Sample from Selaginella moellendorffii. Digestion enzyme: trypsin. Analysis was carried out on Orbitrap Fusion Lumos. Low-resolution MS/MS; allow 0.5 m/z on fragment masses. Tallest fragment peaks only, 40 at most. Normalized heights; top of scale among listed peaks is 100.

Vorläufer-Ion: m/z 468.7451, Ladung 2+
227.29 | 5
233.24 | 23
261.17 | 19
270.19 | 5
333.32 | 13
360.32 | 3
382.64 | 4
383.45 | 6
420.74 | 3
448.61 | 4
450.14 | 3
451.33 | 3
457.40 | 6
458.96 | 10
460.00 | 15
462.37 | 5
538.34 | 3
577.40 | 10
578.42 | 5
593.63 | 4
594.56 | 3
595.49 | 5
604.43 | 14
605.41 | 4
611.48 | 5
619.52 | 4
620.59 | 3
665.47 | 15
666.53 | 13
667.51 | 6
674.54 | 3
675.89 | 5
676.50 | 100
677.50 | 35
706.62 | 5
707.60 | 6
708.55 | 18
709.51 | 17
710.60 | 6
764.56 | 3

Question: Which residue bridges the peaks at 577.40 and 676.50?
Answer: The gap comes to 99.10. The residue that fits is valine (V), residue mass 99.07.

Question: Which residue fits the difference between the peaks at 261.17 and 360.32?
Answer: Gap: 99.15 | Match: valine (V) | Residue mass: 99.07

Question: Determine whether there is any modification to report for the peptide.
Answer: No modification to report.

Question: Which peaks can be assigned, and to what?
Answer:
y(2): 333.32
y(4): 577.40
y(5): 676.50
b(2): 261.17
b(3): 360.32
b(5): 604.43
a(2): 233.24
p-18^2: 460.00
b(5) isotope: 605.41
y(5) isotope: 677.50

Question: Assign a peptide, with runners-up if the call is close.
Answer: FIVEDWK, probability 90%

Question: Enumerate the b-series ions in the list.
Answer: b2, b3 and b5.

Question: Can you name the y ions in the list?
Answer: y2, y4 and y5.

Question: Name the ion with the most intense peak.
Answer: The identity of the m/z 676.50 peak is y(5): the last 5 residues (VEDWK), charge 1+.